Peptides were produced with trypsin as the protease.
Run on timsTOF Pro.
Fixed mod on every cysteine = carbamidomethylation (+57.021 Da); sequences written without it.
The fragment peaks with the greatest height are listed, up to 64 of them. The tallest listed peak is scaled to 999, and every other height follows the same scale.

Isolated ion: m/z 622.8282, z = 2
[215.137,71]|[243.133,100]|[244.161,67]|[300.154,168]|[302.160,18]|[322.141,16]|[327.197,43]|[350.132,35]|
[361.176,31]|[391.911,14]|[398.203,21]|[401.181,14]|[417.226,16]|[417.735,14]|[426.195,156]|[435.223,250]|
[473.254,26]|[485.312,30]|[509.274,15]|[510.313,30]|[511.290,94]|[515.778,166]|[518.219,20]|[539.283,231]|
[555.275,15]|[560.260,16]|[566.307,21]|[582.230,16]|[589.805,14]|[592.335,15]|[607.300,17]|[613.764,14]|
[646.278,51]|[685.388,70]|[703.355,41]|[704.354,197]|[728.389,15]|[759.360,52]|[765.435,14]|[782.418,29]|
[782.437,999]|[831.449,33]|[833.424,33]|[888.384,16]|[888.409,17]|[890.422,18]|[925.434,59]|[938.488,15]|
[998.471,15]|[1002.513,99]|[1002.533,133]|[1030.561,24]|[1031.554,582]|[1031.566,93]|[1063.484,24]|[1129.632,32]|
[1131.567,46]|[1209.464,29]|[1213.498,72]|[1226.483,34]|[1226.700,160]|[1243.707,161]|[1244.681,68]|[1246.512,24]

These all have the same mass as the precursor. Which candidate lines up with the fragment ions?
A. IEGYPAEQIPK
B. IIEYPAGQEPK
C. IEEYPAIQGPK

Answer: A (IEGYPAEQIPK). Number of matched b and y ions: 11 for A, 2 for B and 4 for C.

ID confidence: 0.99
Annotation: 215.137: a2, 243.133: b2, 244.161: y2, 300.154: b3, 350.132: int. EGY, 426.195: int. PAEQ, 473.254: y8++, 485.312: y4, 539.283: int. PAEQI, 560.260: b5, 685.388: y6, 782.437: y7, 888.409: b8, 1002.533: y9, 1131.567: y10